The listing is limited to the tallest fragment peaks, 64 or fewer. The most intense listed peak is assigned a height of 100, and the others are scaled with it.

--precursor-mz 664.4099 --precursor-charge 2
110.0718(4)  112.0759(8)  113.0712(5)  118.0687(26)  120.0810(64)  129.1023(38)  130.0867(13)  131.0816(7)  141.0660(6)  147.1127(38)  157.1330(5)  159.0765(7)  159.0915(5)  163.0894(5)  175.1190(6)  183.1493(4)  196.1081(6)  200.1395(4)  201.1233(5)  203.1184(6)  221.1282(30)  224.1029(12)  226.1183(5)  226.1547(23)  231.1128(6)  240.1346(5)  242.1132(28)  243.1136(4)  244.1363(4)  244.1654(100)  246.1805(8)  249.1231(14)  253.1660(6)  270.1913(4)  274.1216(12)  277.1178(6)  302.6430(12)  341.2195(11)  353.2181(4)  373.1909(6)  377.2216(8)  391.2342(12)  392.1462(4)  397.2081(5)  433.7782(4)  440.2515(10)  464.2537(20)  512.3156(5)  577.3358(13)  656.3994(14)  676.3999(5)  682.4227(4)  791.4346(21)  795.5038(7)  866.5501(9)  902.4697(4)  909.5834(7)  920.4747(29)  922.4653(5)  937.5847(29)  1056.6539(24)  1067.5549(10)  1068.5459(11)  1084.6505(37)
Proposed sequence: IRIEGLLAAFPK (prob. 99%)
PTMs: none
Formula: C63H106N16O15
Bonds covered: 8 of 11
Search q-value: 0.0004
Protein's organism: Brachypodium distachyon
Observed mass: 1326.805 Da
Explained peaks: 244.1654: y2, 120.0810: Imm-F, 129.1023: y1-H2O, 147.1127: y1, 1084.6505: b10, 937.5847: b9, 1056.6539: a10, 226.1547: y2-H2O, 130.0867: y1-NH3, 391.2342: y3, 866.5501: b8, 795.5038: b7, 909.5834: a9, 253.1660: b2-NH3, 512.3156: b4, 682.4227: b6, 270.1913: b2, 433.7782: b8++

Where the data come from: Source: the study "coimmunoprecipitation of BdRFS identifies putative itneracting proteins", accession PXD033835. The sample material stems from Brachypodium distachyon. Conditions of this sample: material: leaf; health: healthy; extract: co-immunoprecipitation eluate, in-gel trypsin digest. The protease used was trypsin. The spectra come from Q Exactive HF, and fragmentation was by HCD.